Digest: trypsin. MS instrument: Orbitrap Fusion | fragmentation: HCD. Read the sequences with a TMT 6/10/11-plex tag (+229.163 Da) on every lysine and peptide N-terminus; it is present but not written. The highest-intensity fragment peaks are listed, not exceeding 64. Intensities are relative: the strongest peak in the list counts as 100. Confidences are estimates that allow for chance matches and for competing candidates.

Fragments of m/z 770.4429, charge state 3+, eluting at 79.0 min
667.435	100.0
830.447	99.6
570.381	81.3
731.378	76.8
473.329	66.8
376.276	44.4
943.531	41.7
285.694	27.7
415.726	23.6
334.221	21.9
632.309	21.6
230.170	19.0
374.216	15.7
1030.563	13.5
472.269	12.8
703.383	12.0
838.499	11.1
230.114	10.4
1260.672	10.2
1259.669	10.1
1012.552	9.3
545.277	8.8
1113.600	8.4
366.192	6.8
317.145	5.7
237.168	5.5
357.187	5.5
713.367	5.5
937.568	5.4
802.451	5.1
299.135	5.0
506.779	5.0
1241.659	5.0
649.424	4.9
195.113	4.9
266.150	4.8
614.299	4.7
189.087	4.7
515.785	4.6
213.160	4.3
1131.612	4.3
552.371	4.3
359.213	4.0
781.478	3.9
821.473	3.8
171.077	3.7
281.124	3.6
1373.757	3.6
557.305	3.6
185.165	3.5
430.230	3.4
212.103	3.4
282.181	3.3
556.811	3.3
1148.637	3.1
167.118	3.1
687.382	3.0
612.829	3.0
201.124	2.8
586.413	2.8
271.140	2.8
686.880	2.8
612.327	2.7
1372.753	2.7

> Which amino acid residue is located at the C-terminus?
That is lysine (K).

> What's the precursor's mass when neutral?
2308.307 Da, obtained as 3 × (m/z − 1.00728).

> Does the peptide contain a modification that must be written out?
No modification to report.

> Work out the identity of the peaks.
y4 at 667.435, b6 at 830.447, y3 at 570.381, b5 at 731.378, y2 at 473.329, y1 at 376.276, b7 at 943.531, y3^2 at 285.694, y4^2 at 334.221, b4 at 632.309, intact tag at 230.170, b8 at 1030.563, a5 at 703.383, y6 at 838.499, int TQ at 230.114, b10 M+1 at 1260.672, b10 at 1259.669, b8-18 at 1012.552, b3 at 545.277, b9-18 at 1113.600, int STQ at 317.145, y2^2 at 237.168, b5-18 at 713.367, y7 at 937.568, a6 at 802.451, int STQ-18 at 299.135, b10-18 at 1241.659, y4-18 at 649.424, int PP at 195.113, b4-18 at 614.299, int ST at 189.087, int VL at 213.160, b9 at 1131.612, y3-18 at 552.371, b1 at 359.213, y5 at 781.478, y6-17 at 821.473, int ST-18 at 171.077, b11 M+1 at 1373.757, int VL-28 at 185.165, int LSTQ at 430.230, int NP at 212.103, int PP-28 at 167.118, int LS at 201.124, int VGN at 271.140, b11 at 1372.753

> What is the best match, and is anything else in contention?
EGESVVLSTQIVGNPPPK (99%)